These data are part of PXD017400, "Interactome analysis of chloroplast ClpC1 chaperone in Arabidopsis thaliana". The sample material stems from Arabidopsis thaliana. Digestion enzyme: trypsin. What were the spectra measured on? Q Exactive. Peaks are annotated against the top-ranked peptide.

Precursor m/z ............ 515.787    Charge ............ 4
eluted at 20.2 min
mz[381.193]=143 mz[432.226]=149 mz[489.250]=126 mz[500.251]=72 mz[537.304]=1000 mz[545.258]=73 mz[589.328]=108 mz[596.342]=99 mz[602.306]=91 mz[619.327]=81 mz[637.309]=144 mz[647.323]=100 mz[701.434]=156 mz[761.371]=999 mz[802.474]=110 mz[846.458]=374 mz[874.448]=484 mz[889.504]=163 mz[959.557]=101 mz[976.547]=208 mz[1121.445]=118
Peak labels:
701.434 y_8
802.474 y_9
889.504 y_10
976.547 y_11
537.304 y_12^2
500.251 b_6
647.323 b_7
761.371 b_8
381.193 b_8^2
874.448 b_9
619.327 a_7
846.458 a_9
Suggested sequence: GGRAASFNIIPSSTGAAKAVGK
Posterior probability: 0.90
Theoretical neutral mass: 2059.1174 Da; Intensity explained: 79%